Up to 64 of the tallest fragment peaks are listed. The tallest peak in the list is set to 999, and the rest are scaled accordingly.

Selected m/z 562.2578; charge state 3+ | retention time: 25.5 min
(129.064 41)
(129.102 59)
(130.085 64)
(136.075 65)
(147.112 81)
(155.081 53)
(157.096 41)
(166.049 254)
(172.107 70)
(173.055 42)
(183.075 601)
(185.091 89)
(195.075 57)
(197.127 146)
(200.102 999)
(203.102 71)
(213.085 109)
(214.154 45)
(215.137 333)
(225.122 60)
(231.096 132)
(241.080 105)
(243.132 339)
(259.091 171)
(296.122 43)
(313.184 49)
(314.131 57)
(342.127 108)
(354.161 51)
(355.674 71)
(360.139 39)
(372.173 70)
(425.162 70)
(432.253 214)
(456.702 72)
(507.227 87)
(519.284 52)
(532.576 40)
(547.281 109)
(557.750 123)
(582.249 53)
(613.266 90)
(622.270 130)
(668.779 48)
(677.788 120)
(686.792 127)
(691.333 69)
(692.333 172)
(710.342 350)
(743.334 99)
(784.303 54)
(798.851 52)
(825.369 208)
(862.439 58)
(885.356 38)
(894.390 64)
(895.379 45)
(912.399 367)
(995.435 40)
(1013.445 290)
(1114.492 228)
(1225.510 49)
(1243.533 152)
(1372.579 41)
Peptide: AQIEETTSDYDREK, probability 0.99
Formula: C69H109N19O30; Precursor error: -4.3 ppm; Share of listed intensity explained: 84%; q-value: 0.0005; Source protein: Chaperonin GroEL (groEL, A0A0K2G9S5)
Identified fragments:
147.112: y1 +K
432.253: y3 +RE
547.281: y4 +D
710.342: y5 +Y
355.674: y5^2+
825.369: y6 +D
912.399: y7 +S
456.702: y7^2+
1013.445: y8 +T
507.227: y8^2+
1114.492: y9 +T
557.750: y9^2+
1243.533: y10 +E
622.270: y10^2+
1372.579: y11 +E
686.792: y11^2+
743.334: y12^2+ +I
200.102: b2 +AQ
313.184: b3 +I
129.102: y1-H2O
130.085: y1-NH3
692.333: y5-H2O
894.390: y7-H2O
895.379: y7-NH3
995.435: y8-H2O
613.266: y10-H2O^2+
677.788: y11-H2O^2+
798.851: y13-NH3^2+
183.075: b2-NH3
172.107: a2
185.091: int(TT-H2O)
203.102: int(TT)
213.085: int(ET-H2O)
215.137: int(IE-CO)
225.122: int(IE-H2O)
231.096: int(ET)
241.080: int(EE-H2O)
243.132: int(IE)
259.091: int(EE)
342.127: int(EET-H2O)
354.161: int(IEE-H2O)
360.139: int(EET)
372.173: int(IEE)
136.075: immonium Y

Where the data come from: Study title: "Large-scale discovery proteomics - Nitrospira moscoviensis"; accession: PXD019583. The sample was obtained from Nitrospira moscoviensis. Experimental condition: run type: fraction series; strain: M-1; genome: NZ_CP011801.1; material: cells; medium: NOB mineral salts medium with nitrite; setting: membrane bioreactor, steady state; extract: soluble protein fraction, high pH reversed-phase fractionated; fraction: high pH fraction 1. Cleaved with trypsin. Acquisition instrument: Q Exactive.